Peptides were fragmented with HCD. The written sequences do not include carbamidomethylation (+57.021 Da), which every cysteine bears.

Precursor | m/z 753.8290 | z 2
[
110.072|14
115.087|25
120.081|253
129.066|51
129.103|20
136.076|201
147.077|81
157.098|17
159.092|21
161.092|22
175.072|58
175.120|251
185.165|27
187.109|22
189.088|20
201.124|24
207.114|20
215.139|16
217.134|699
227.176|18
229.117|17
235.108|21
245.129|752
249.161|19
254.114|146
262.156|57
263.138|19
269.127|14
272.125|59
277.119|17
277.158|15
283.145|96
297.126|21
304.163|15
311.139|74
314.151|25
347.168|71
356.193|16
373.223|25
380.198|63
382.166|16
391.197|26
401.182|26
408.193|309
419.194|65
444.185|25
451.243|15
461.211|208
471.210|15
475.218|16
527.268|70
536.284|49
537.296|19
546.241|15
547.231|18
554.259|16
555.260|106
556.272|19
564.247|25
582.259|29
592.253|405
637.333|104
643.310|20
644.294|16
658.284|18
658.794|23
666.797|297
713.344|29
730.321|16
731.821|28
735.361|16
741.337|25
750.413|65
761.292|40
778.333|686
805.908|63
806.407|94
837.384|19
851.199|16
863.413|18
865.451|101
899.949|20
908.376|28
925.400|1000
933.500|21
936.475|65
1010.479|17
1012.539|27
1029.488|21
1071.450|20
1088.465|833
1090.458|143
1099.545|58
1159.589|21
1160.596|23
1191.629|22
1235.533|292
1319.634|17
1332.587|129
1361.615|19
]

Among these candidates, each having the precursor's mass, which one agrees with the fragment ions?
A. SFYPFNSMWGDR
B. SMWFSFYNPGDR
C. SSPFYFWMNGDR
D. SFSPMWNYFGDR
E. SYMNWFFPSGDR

C.

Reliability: very strong
Identified fragments: [(120.08, "immonium F"), (136.08, "immonium Y"), (147.08, "a2"), (159.09, "immonium W"), (175.07, "b2"), (175.12, "y1"), (217.13, "int PF-CO"), (245.13, "int PF"), (254.11, "b3-H2O"), (272.13, "b3"), (283.15, "int FY-CO"), (311.14, "int FY"), (347.17, "y3"), (391.20, "a4"), (401.18, "b4-H2O"), (408.19, "int PFY"), (419.19, "b4"), (444.19, "y4-NH3"), (461.21, "y4"), (554.26, "a5"), (555.26, "int PFYF"), (564.25, "b5-H2O"), (582.26, "b5"), (592.25, "y5"), (658.28, "y10-NH3(2+)"), (666.80, "y10(2+)"), (741.34, "int PFYFW"), (778.33, "y6"), (908.38, "y7-NH3"), (925.40, "y7"), (1088.47, "y8"), (1235.53, "y9"), (1332.59, "y10")]